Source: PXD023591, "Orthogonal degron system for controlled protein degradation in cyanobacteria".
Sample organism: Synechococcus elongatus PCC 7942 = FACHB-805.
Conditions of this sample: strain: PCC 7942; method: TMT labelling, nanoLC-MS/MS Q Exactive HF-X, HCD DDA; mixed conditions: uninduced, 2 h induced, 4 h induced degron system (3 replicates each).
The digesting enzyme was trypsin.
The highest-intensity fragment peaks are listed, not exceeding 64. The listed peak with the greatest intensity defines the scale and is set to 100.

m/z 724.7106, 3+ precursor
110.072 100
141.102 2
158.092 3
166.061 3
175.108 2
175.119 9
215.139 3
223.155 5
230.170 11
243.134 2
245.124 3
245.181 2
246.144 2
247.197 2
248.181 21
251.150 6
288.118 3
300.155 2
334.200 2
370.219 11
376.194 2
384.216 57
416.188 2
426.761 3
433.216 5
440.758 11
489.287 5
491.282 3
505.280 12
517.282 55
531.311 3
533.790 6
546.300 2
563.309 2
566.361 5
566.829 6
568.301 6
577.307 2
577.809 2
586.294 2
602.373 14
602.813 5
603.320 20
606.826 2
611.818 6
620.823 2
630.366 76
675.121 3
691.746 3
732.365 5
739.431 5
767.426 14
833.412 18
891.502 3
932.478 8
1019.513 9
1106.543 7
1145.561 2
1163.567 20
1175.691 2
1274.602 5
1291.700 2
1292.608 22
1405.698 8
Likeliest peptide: (tmt)-TGEIHLEGSSVTEGIGNSR - firm
Mods: a TMT 6/10/11-plex tag on the N-terminus; Calculated monoisotopic mass: 2171.1021 Da; Precursor error: +3.6 ppm; Explained intensity: 86%; Bond coverage: 15 of 18; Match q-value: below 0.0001; Stretches of unproven order: T1-E3, N17-S18
Annotated peaks:
110.072 100 = immonium H
141.102 2 = ?
158.092 3 = y(1)-NH3
166.061 3 = ?
175.108 2 = ?
175.119 9 = y(1)
215.139 3 = EI-CO internal
223.155 5 = IH-CO internal
230.170 11 = intact tag
243.134 2 = EI internal
245.124 3 = y(2)-NH3
245.181 2 = ?
246.144 2 = ?
247.197 2 = ?
248.181 21 = ?
251.150 6 = IH internal
288.118 3 = TEG internal
300.155 2 = GEI internal
334.200 2 = ?
370.219 11 = ?
376.194 2 = y(3)
384.216 57 = b(5) 2+
416.188 2 = y(4)-NH3
426.761 3 = ?
433.216 5 = y(4)
440.758 11 = b(6) 2+
489.287 5 = a(3)
491.282 3 = ?
505.280 12 = b(7) 2+
517.282 55 = b(3)
531.311 3 = ?
533.790 6 = b(8) 2+
546.300 2 = y(5)
563.309 2 = ?
566.361 5 = ?
566.829 6 = ?
568.301 6 = b(9)-H2O 2+
577.307 2 = b(9) 2+
577.809 2 = b(9) 2+ M+1
586.294 2 = y(6)-NH3
602.373 14 = a(4)
602.813 5 = ?
603.320 20 = y(6)
606.826 2 = ?
611.818 6 = b(10)-H2O 2+
620.823 2 = b(10) 2+
630.366 76 = b(4)
675.121 3 = ?
691.746 3 = ?
732.365 5 = y(7)
739.431 5 = a(5)
767.426 14 = b(5)
833.412 18 = y(8)
891.502 3 = ?
932.478 8 = y(9)
1019.513 9 = y(10)
1106.543 7 = y(11)
1145.561 2 = y(12)-H2O
1163.567 20 = y(12)
1175.691 2 = ?
1274.602 5 = y(13)-H2O
1291.700 2 = ?
1292.608 22 = y(13)
1405.698 8 = y(14)